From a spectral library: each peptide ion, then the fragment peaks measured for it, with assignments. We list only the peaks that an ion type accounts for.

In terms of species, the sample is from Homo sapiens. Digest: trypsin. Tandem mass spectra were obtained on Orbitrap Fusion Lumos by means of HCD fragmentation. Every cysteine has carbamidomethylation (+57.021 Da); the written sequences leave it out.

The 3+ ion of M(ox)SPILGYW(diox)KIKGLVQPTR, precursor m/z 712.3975
ion 136.076: 26 <Y immonium>
ion 175.119: 18 <y1>
ion 207.080: 50 <a2>
ion 235.075: 43 <b2>
ion 324.228: 10 <int(PIL)>
ion 356.193: 12 <y3-NH3>
ion 373.219: 20 <y3>
ion 381.251: 11 <int(PILG)>
ion 449.778: 21 <y8++>
ion 501.280: 24 <y4>
ion 552.250: 19 <int(LGYW(diox))>
ion 570.370: 67 <y10++>
ion 600.351: 25 <y5>
ion 762.386: 26 <int(PILGYW(diox))>
ion 770.455: 100 <y7>
ion 789.449: 24 <y13++>
ion 845.993: 25 <y14++>
ion 898.551: 87 <y8>
ion 942.038: 11 <y16-H2O++>
ion 951.056: 23 <y16++>
ion 951.557: 39 <y16++ isotope>
ion 1011.637: 48 <y9>
ion 1139.729: 81 <y10>
ion 1357.795: 10 <y11>
Confidence: 0.90